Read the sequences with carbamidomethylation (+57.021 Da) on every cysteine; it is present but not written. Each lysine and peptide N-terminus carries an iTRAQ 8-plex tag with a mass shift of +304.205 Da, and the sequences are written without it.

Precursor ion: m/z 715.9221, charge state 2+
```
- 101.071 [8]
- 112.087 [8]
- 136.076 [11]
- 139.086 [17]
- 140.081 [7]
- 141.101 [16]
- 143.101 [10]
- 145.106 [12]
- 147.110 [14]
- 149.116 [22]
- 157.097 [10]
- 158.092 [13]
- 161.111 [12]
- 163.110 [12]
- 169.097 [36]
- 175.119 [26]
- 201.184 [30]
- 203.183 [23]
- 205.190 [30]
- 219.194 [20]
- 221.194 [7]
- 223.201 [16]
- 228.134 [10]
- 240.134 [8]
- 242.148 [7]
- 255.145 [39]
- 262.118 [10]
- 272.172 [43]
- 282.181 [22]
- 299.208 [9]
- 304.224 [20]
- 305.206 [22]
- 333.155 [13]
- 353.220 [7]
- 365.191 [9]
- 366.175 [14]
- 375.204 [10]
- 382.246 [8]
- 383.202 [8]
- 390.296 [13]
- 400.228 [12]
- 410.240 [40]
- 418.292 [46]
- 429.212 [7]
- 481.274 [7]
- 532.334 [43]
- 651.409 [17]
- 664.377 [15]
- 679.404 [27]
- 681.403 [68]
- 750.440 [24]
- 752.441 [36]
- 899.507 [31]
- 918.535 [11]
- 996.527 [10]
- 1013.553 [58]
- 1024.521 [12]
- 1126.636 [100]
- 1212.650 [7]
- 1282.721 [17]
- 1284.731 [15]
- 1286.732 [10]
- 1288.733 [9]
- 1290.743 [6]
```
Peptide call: LNFAPAIQPR [very strong]
PTMs: only the fixed ones
Formula: C59[13C]7H107N18[15N]O16
Calculated monoisotopic mass: 1429.8348 Da
Species: Phaeodactylum tricornutum
Stretches of unproven order: P5-A6
Identified fragments: 101.07: imm Q | 112.09: imm R-NH3 | 141.10: internal AP-CO | 158.09: y1-NH3 | 169.10: internal AP | 175.12: y1 | 240.13: internal APA | 242.15: internal IQ | 255.15: y2-NH3 | 262.12: internal NF | 272.17: y2 | 282.18: internal PAI | 333.16: internal NFA | 353.22: internal APAI | 383.20: y3-NH3 | 390.30: a1 | 400.23: y3 | 410.24: internal PAIQ | 418.29: b1 | 532.33: b2 | 651.41: a3 | 664.38: y6-NH3 | 679.40: b3 | 681.40: y6 | 750.44: b4 | 752.44: y7 | 899.51: y8 | 918.54: b6 | 996.53: y9-NH3 | 1013.55: y9

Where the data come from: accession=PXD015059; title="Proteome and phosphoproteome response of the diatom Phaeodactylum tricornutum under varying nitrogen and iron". Organism of origin: Phaeodactylum tricornutum. Sample details: material: cells. Protease used: trypsin. MS instrument: LTQ Orbitrap Velos.